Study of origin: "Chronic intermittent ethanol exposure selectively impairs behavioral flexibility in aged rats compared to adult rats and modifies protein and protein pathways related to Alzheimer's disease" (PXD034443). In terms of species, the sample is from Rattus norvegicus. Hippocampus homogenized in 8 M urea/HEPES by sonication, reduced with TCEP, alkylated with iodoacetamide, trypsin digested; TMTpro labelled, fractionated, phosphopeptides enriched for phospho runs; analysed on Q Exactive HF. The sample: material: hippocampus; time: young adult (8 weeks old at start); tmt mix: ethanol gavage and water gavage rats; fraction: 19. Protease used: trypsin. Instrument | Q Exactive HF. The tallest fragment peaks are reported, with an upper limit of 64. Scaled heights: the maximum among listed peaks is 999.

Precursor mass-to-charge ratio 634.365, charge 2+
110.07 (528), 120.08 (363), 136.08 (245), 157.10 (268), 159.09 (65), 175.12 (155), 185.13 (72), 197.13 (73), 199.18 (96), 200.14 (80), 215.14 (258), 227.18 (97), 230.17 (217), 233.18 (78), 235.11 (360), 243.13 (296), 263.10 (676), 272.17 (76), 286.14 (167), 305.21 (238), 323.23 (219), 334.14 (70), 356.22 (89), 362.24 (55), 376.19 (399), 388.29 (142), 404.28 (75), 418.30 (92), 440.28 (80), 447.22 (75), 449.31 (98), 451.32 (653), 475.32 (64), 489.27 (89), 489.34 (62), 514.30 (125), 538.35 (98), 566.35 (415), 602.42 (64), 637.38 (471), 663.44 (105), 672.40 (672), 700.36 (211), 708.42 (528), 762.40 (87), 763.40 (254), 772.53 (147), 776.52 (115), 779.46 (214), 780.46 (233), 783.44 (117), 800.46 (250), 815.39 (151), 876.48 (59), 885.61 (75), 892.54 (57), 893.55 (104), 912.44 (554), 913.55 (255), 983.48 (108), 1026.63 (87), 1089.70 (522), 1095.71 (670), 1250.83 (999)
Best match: DFILAAADK(+304.21)
Estimated confidence: firm, 99%
Observed mass: 1266.715 Da
Peak annotations: 120.08 [imm(F)], 235.11 [a2], 263.10 [b2], 305.21 [tag ion], 376.19 [b3], 451.32 [y1], 489.27 [b4], 566.35 [y2], 637.38 [y3], 708.42 [y4], 779.46 [y5], 892.54 [y6]